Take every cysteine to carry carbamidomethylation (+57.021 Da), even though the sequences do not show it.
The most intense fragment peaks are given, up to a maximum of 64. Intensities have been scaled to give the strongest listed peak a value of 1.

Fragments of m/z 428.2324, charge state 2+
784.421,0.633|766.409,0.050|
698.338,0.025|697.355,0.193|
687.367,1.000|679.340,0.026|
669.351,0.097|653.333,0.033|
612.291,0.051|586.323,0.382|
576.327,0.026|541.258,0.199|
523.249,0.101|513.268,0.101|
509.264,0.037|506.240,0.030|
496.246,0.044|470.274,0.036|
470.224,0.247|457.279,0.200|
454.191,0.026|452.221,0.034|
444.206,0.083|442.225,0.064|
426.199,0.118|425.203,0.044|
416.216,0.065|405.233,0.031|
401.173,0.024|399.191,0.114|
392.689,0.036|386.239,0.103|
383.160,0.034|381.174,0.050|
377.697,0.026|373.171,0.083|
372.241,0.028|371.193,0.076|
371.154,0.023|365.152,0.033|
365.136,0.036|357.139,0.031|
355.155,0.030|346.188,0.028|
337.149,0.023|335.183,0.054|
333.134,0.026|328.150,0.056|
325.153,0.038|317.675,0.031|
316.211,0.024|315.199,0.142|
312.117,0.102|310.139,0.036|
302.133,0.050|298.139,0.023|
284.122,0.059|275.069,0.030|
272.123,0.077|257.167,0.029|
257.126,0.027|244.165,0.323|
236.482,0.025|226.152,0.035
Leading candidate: APTEAAAPK
Confidence: almost certain
Modifications: none; Monoisotopic mass: 854.4498 Da; Precursor mass error: +0.5 ppm; Share of listed intensity explained: 73%; Cleavages seen: 7 of 8; Protein match: Nucleoside-diphosphate-sugar epimerase (CCNA_02942, A0A0H3CAD1); Position in protein: 370-378; Observed mass: 854.450 Da
Fragment matches:
784.421,0.633 "y8"|766.409,0.050 "y8-H2O"|
698.338,0.025 "?"|697.355,0.193 "?"|
687.367,1.000 "y7"|679.340,0.026 "?"|
669.351,0.097 "y7-H2O"|653.333,0.033 "?"|
612.291,0.051 "b7"|586.323,0.382 "y6"|
576.327,0.026 "?"|541.258,0.199 "b6"|
523.249,0.101 "b6-H2O"|513.268,0.101 "a6"|
509.264,0.037 "?"|506.240,0.030 "?"|
496.246,0.044 "?"|470.274,0.036 "?"|
470.224,0.247 "b5"|457.279,0.200 "y5"|
454.191,0.026 "?"|452.221,0.034 "b5-H2O"|
444.206,0.083 "?"|442.225,0.064 "?"|
426.199,0.118 "?"|425.203,0.044 "?"|
416.216,0.065 "?"|405.233,0.031 "?"|
401.173,0.024 "?"|399.191,0.114 "b4"|
392.689,0.036 "?"|386.239,0.103 "y4"|
383.160,0.034 "?"|381.174,0.050 "b4-H2O"|
377.697,0.026 "?"|373.171,0.083 "internal-TEAA"|
372.241,0.028 "?"|371.193,0.076 "a4"|
371.154,0.023 "?"|365.152,0.033 "?"|
365.136,0.036 "?"|357.139,0.031 "?"|
355.155,0.030 "?"|346.188,0.028 "?"|
337.149,0.023 "?"|335.183,0.054 "y7-H2O²⁺"|
333.134,0.026 "?"|328.150,0.056 "internal-PTE"|
325.153,0.038 "?"|317.675,0.031 "?"|
316.211,0.024 "?"|315.199,0.142 "y3"|
312.117,0.102 "?"|310.139,0.036 "internal-PTE-H2O"|
302.133,0.050 "internal-TEA"|298.139,0.023 "?"|
284.122,0.059 "internal-TEA-H2O"|275.069,0.030 "?"|
272.123,0.077 "internal-EAA"|257.167,0.029 "?"|
257.126,0.027 "?"|244.165,0.323 "y2"|
236.482,0.025 "?"|226.152,0.035 "?"

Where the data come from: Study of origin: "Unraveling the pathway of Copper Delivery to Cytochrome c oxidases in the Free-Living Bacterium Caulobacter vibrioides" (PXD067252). organism=Caulobacter vibrioides NA1000. The sample: strain: NA1000; material: whole cells. Digestion protease: trypsin. Measurements were performed with timsTOF Pro as the instrument.